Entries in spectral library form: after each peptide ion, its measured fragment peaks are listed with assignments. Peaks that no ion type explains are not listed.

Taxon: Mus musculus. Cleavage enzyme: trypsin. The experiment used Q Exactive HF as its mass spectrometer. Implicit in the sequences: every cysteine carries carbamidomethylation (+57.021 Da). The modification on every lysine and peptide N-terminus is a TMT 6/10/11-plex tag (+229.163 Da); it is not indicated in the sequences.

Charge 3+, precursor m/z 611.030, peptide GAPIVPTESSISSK
	102.0557 (6) imm. E
	171.1130 (14) PT-CO internal
	173.1288 (4) SI-CO internal
	181.0974 (22) PT-H2O internal
	199.1080 (15) PT internal
	201.1238 (3) SI internal
	211.1448 (1) PI internal
	213.0872 (3) TE-H2O internal
	230.1705 (27) whole tag
	231.0980 (4) TE internal
	259.1971 (2) a1
	287.1919 (8) b1
	300.1194 (3) TES-H2O internal
	310.1397 (15) PTE-H2O internal
	318.1301 (1) TES internal
	328.1503 (11) PTE internal
	330.2342 (11) a2
	358.2291 (49) b2
	376.2759 (32) y1
	415.1832 (3) PTES internal
	455.2820 (18) b3
	463.3084 (30) y2
	532.3303 (5) y3-H2O
	540.3715 (36) a4
	550.3408 (73) y3
	568.3665 (100) b4
	639.4402 (30) a5
	663.4252 (15) y4
	667.4352 (84) b5
	750.4576 (9) y5
	837.4896 (9) y6
	865.5336 (3) b7
	966.5294 (4) y7
	1067.5746 (3) y8
	1150.6273 (2) b10-H2O
	1164.6337 (1) y9
Match confidence: very likely, 90%